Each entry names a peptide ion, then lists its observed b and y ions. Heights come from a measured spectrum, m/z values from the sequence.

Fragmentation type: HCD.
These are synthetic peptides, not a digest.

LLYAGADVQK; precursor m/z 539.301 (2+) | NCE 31
'147.113','13' [y1+]
'227.175','52' [b2+]
'275.171','13' [y2+]
'374.240','11' [y3+]
'390.239','10' [b3+]
'426.217','6' [y8++]
'461.276','2' [b4+]
'489.267','8' [y4+]
'560.304','5' [y5+]
'617.325','63' [y6+]
'688.362','58' [y7+]
'851.426','100' [y8+]
'964.510','10' [y9+]

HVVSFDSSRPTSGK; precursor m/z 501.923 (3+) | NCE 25
'237.135','35' [b2+]
'410.220','31' [y8++]
'489.267','4' [y5+]
'541.267','8' [y10++]
'584.783','19' [y11++]
'634.318','100' [y12++]
'679.328','12' [b13++]
'683.852','35' [y13++]
'685.330','12' [b6+]
'819.432','4' [y8+]

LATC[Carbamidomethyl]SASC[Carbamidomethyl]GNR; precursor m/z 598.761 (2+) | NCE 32
'175.119','5' [y1+]
'185.128','34' [b2+]
'286.176','10' [b3+]
'346.183','10' [y3+]
'456.177','18' [y8++]
'506.214','16' [y4+]
'506.700','20' [y9++]
'593.246','43' [y5+]
'664.283','38' [y6+]
'751.315','100' [y7+]
'911.346','46' [y8+]
'1012.393','50' [y9+]
'1083.431','12' [y10+]

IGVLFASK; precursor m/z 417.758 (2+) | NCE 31
'147.113','6' [y1+]
'171.113','21' [b2+]
'234.145','22' [y2+]
'270.181','21' [b3+]
'305.182','25' [y3+]
'452.250','35' [y4+]
'565.334','41' [y5+]
'664.403','22' [y6+]
'721.424','100' [y7+]

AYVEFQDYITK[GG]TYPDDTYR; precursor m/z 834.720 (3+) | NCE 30
'175.119','4' [y1+]
'235.108','56' [b2+]
'334.176','15' [b3+]
'338.182','2' [y2+]
'383.672','10' [y6++]
'439.230','12' [y3+]
'463.219','7' [b4+]
'465.204','2' [y7++]
'554.257','15' [y4+]
'610.287','3' [b5+]
'636.796','5' [y9++]
'669.284','6' [y5+]
'687.320','7' [y10++]
'738.346','2' [b6+]
'743.862','2' [y11++]
'766.337','100' [y6+]
'825.394','2' [y12++]
'853.373','2' [b7+]
'882.907','2' [y13++]
'929.400','27' [y7+]
'946.937','2' [y14++]
'1016.436','2' [b8+]
'1020.471','4' [y15++]
'1030.448','28' [y8+]
'1032.465','3' [b16++]
'1084.992','1' [y16++]
'1129.520','2' [b9+]
'1134.526','2' [y17++]
'1272.585','6' [y9+]
'1373.633','14' [y10+]
'1486.717','4' [y11+]
'1649.781','2' [y12+]
'1764.807','2' [y13+]

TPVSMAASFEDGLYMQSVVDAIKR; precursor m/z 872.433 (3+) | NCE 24
'175.119','17' [y1+]
'199.108','17' [b2+]
'298.176','33' [b3+]
'385.208','22' [b4+]
'487.335','17' [y4+]
'516.249','11' [b5+]
'587.286','22' [b6+]
'602.362','11' [y5+]
'655.350','28' [y11++]
'658.323','17' [b7+]
'701.430','22' [y6+]
'740.403','6' [y13++]
'745.355','11' [b8+]
'797.917','6' [y14++]
'800.499','6' [y7+]
'862.438','11' [y15++]
'887.531','17' [y8+]
'935.972','22' [y16++]
'979.488','50' [y17++]
'1015.007','67' [y18++]
'1021.466','11' [b10+]
'1050.525','78' [y19++]
'1116.045','28' [y20++]
'1146.630','17' [y10+]
'1159.561','100' [y21++]
'1193.514','11' [b12+]
'1209.096','33' [y22++]
'1306.598','17' [b13+]
'1309.693','22' [y11+]
'1469.662','6' [b14+]

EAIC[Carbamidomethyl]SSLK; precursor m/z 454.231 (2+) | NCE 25
'147.113','11' [y1+]
'201.087','11' [b2+]
'260.197','4' [y2+]
'297.649','15' [y5++]
'347.229','9' [y3+]
'354.191','46' [y6++]
'389.710','2' [y7++]
'434.261','49' [y4+]
'594.292','100' [y5+]
'707.376','28' [y6+]
'778.413','3' [y7+]

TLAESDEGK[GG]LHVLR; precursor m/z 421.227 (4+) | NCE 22
'175.119','2' [y1+]
'215.139','24' [b2+]
'286.176','3' [b3+]
'288.203','2' [y2+]
'319.211','3' [y5++]
'355.877','3' [y8+++]
'387.271','5' [y3+]
'415.219','8' [b4+]
'423.230','7' [y10+++]
'440.280','3' [y6++]
'466.244','4' [y11+++]
'468.791','26' [y7++]
'489.923','59' [y12+++]
'527.618','8' [y13+++]
'533.312','20' [y8++]
'590.825','16' [y9++]
'617.278','5' [b6+]
'634.341','100' [y10++]
'698.863','14' [y11++]
'734.381','6' [y12++]

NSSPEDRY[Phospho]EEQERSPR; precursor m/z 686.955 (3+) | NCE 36
'175.119','30' [y1+]
'202.082','92' [b2+]
'258.156','67' [y4++]
'272.172','36' [y2+]
'289.114','8' [b3+]
'322.677','15' [y5++]
'359.204','42' [y3+]
'386.707','85' [y6++]
'451.228','58' [y7++]
'515.305','3' [y4+]
'515.749','8' [y8++]
'637.264','41' [y9++]
'715.315','48' [y10++]
'772.828','21' [y11++]
'850.831','9' [b13++]
'885.876','100' [y13++]
'929.392','50' [y14++]
'942.873','12' [b15++]
'972.908','21' [y15++]
'1158.410','9' [b9+]
'1287.453','9' [b10+]

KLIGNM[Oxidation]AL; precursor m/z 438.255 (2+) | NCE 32
'132.102','56' [y1+]
'203.139','24' [y2+]
'242.186','10' [b2+]
'263.671','6' [b5++]
'337.189','58' [b6++]
'350.174','6' [y3+]
'355.270','27' [b3+]
'412.292','8' [b4+]
'521.239','2' [y5+]
'526.335','100' [b5+]
'634.323','2' [y6+]
'673.370','34' [b6+]
'744.407','18' [b7+]

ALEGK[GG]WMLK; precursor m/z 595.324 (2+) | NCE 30
'147.113','42' [y1+]
'185.128','57' [b2+]
'260.197','19' [y2+]
'314.171','5' [b3+]
'391.237','11' [y3+]
'410.231','4' [y5++]
'503.263','12' [y7++]
'559.805','17' [y8++]
'577.317','29' [y4+]
'819.455','15' [y5+]
'876.476','79' [y6+]
'1005.519','100' [y7+]
'1043.534','6' [b8+]
'1118.603','4' [y8+]

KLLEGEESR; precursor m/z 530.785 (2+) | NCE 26
'175.119','2' [y1+]
'242.186','16' [b2+]
'262.151','28' [y2+]
'355.270','12' [b3+]
'391.194','5' [y3+]
'410.196','2' [y7++]
'466.738','2' [y8++]
'484.313','8' [b4+]
'520.236','3' [y4+]
'577.258','34' [y5+]
'670.377','3' [b6+]
'706.300','41' [y6+]
'799.420','18' [b7+]
'819.384','100' [y7+]
'886.452','2' [b8+]
'932.468','62' [y8+]

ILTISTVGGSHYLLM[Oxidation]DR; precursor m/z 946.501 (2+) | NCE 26
'175.119','12' [y1+]
'227.175','18' [b2+]
'328.223','23' [b3+]
'550.265','11' [y4+]
'663.349','14' [y5+]
'682.835','20' [y12++]
'726.351','21' [y13++]
'782.893','22' [y14++]
'801.932','9' [b15++]
'826.413','12' [y6+]
'833.417','43' [y15++]
'889.959','11' [y16++]
'963.472','17' [y7+]
'1050.504','11' [y8+]
'1107.525','18' [y9+]
'1164.547','100' [y10+]
'1263.615','21' [y11+]
'1364.663','9' [y12+]
'1451.695','42' [y13+]

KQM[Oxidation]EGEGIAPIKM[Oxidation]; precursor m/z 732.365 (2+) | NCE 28
'166.053','35' [y1+]
'257.161','5' [b2+]
'294.148','87' [y2+]
'404.196','4' [b3+]
'407.232','5' [y3+]
'445.208','5' [b8++]
'480.726','8' [b9++]
'504.285','100' [y4+]
'529.253','8' [b10++]
'533.239','7' [b4+]
'575.322','36' [y5+]
'585.795','4' [b11++]
'649.842','7' [b12++]
'719.303','9' [b6+]
'745.428','14' [y7+]
'776.324','8' [b7+]
'874.470','2' [y8+]
'889.408','34' [b8+]
'931.492','8' [y9+]
'960.445','92' [b9+]
'1057.498','5' [b10+]
'1060.534','7' [y10+]
'1170.582','47' [b11+]
'1207.570','9' [y11+]
'1335.628','3' [y12+]